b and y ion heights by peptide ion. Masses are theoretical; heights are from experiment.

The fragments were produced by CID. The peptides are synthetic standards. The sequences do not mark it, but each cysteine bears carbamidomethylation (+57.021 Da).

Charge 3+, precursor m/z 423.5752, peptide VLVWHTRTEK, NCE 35
1. 147.113	0.036 y_1
2. 189.105	0.002 y_3²⁺
3. 213.160	0.881 b_2
4. 267.156	0.071 y_4²⁺
5. 276.155	0.012 y_2
6. 312.228	0.105 b_3
7. 317.680	0.102 y_5²⁺
8. 318.187	0.102 b_5²⁺
9. 368.711	0.011 b_6²⁺
10. 377.203	0.068 y_3
11. 386.209	0.267 y_6²⁺
12. 446.761	0.020 b_7²⁺
13. 479.249	0.902 y_7²⁺
14. 497.285	0.019 b_8²⁺
15. 498.307	0.023 b_4
16. 533.304	0.014 y_4
17. 561.806	0.169 b_9²⁺
18. 585.325	1.000 y_9²⁺
19. 634.352	0.049 y_5
20. 635.366	0.043 b_5
21. 736.414	0.004 b_6
22. 771.411	0.038 y_6
23. 892.515	0.001 b_7
24. 957.490	0.001 y_7

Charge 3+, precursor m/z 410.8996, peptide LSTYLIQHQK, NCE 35
1. 138.089	0.005 y_2²⁺
2. 147.113	0.010 y_1
3. 201.123	0.094 b_2
4. 206.619	0.001 y_3²⁺
5. 275.171	0.017 y_2
6. 302.171	0.003 b_3
7. 327.190	0.013 y_5²⁺
8. 383.732	0.045 y_6²⁺
9. 412.230	0.001 y_3
10. 465.234	0.118 b_4
11. 465.264	0.118 y_7²⁺
12. 478.764	0.006 b_8²⁺
13. 515.788	1.000 y_8²⁺
14. 540.289	0.031 y_4
15. 559.304	0.459 y_9²⁺
16. 578.318	0.020 b_5
17. 653.373	0.014 y_5
18. 691.403	0.005 b_6
19. 766.457	0.012 y_6
20. 819.461	0.001 b_7
21. 929.520	0.001 y_7
22. 956.520	0.001 b_8

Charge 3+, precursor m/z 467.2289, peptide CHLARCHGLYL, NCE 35
1. 132.102	0.006 y_1
2. 206.094	0.001 b_3²⁺
3. 295.165	0.192 y_2
4. 298.097	0.029 b_2
5. 319.663	0.002 b_5²⁺
6. 399.679	0.007 b_6²⁺
7. 408.249	0.078 y_3
8. 411.181	0.017 b_3
9. 459.734	0.009 y_7²⁺
10. 495.253	0.018 y_8²⁺
11. 496.719	0.182 b_8²⁺
12. 551.795	0.067 y_9²⁺
13. 553.261	1.000 b_9²⁺
14. 602.330	0.002 y_5
15. 620.324	0.009 y_10²⁺
16. 634.792	0.580 b_10²⁺
17. 638.319	0.005 b_5
18. 762.360	0.002 y_6
19. 798.350	0.003 b_6
20. 918.461	0.001 y_7
21. 935.409	0.002 b_7
22. 989.499	0.001 y_8
23. 992.430	0.001 b_8
24. 1105.514	0.001 b_9

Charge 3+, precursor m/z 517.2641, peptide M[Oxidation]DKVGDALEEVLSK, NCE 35
1. 147.113	0.003 y_1
2. 174.118	0.001 y_3²⁺
3. 196.086	0.001 b_3²⁺
4. 234.145	0.156 y_2
5. 263.070	0.012 b_2
6. 274.131	0.005 b_5²⁺
7. 288.174	0.007 y_5²⁺
8. 331.644	0.013 b_6²⁺
9. 347.229	0.122 y_3
10. 352.695	0.104 y_6²⁺
11. 367.163	0.199 b_7²⁺
12. 391.165	0.020 b_3
13. 409.237	0.141 y_7²⁺
14. 423.705	0.387 b_8²⁺
15. 444.755	0.055 y_8²⁺
16. 446.297	0.145 y_4
17. 488.226	0.451 b_9²⁺
18. 490.233	0.091 b_4
19. 502.269	0.039 y_9²⁺
20. 530.780	0.005 y_10²⁺
21. 547.254	0.018 b_5
22. 552.747	0.182 b_10²⁺
23. 575.340	0.435 y_5
24. 580.314	0.023 y_11²⁺
25. 602.282	0.182 b_11²⁺
26. 644.361	0.029 y_12²⁺
27. 658.824	0.132 b_12²⁺
28. 662.281	0.072 b_6
29. 701.875	0.032 y_13²⁺
30. 702.340	0.105 b_13²⁺
31. 704.383	1.000 y_6
32. 733.319	0.506 b_7
33. 817.467	0.087 y_7
34. 846.403	0.130 b_8
35. 888.504	0.012 y_8
36. 975.445	0.008 b_9
37. 1060.552	0.001 y_10
38. 1104.488	0.009 b_10
39. 1203.556	0.003 b_11

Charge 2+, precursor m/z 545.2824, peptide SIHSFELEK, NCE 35
1. 201.123	0.017 b_2
2. 213.111	0.001 b_4²⁺
3. 276.155	0.008 y_2
4. 286.645	0.002 b_5²⁺
5. 333.179	0.001 y_5²⁺
6. 338.182	0.091 b_3
7. 351.166	0.001 b_6²⁺
8. 376.695	0.001 y_6²⁺
9. 389.239	0.040 y_3
10. 407.708	0.004 b_7²⁺
11. 425.214	0.022 b_4
12. 445.224	1.000 y_7²⁺
13. 472.230	0.002 b_8²⁺
14. 501.766	0.029 y_8²⁺
15. 572.283	0.006 b_5
16. 665.350	0.053 y_5
17. 701.325	0.031 b_6
18. 752.383	0.301 y_6
19. 814.409	0.022 b_7
20. 889.441	0.144 y_7
21. 943.452	0.039 b_8

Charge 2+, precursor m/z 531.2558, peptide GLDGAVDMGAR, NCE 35
1. 171.113	0.066 b_2
2. 175.119	0.027 y_1
3. 246.156	0.044 y_2
4. 275.126	0.001 y_5²⁺
5. 286.140	0.120 b_3
6. 303.178	0.159 y_3
7. 324.660	0.003 y_6²⁺
8. 343.161	0.076 b_4
9. 360.179	0.004 y_7²⁺
10. 388.690	0.004 y_8²⁺
11. 414.198	0.403 b_5
12. 434.218	0.179 y_4
13. 446.203	0.238 y_9²⁺
14. 502.745	0.007 y_10²⁺
15. 513.267	0.433 b_6
16. 549.245	0.813 y_5
17. 628.294	0.104 b_7
18. 648.313	1.000 y_6
19. 719.350	0.136 y_7
20. 759.334	0.121 b_8
21. 776.372	0.292 y_8
22. 816.356	0.043 b_9
23. 887.393	0.047 b_10
24. 891.399	0.393 y_9
25. 1004.483	0.001 y_10